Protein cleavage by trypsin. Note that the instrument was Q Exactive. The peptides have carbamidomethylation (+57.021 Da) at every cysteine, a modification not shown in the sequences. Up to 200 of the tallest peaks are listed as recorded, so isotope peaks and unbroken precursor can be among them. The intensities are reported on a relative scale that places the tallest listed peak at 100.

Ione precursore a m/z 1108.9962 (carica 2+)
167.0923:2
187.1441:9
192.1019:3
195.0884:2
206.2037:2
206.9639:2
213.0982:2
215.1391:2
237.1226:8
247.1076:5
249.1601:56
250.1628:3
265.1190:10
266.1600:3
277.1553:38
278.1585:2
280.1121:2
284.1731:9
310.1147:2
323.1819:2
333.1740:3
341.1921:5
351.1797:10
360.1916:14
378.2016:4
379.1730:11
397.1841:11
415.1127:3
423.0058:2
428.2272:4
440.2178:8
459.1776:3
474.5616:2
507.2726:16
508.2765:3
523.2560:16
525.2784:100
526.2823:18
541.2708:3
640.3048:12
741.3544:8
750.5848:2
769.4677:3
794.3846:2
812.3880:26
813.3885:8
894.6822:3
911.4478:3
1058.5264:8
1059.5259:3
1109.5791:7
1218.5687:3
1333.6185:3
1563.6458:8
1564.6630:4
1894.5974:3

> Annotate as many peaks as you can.
  167.0923 int GH-28
  187.1441 int TI-28
  195.0884 int GH
  215.1391 int TI
  237.1226 int YT-28
  247.1076 int YT-18
  249.1601 a2
  250.1628 a2 M+1
  265.1190 int YT
  266.1600 y2-18
  277.1553 b2
  278.1585 b2 M+1
  284.1731 y2
  323.1819 y3-18
  341.1921 y3
  360.1916 int IYT-18
  378.2016 int IYT
  379.1730 int PSGH
  428.2272 y4
  440.2178 b3
  507.2726 y5-18
  508.2765 y5-18 M+1
  523.2560 b4-18
  525.2784 y5
  526.2823 y5 M+1
  541.2708 b4
  640.3048 y6
  741.3544 y7
  794.3846 y8-18
  812.3880 y8
  813.3885 y8 M+1
  911.4478 y9
  1058.5264 y10
  1059.5259 y10 M+1
  1218.5687 y11
  1563.6458 y14

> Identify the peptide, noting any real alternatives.
YIYTIDDDCFVATDPSGHK
Confidence: 99%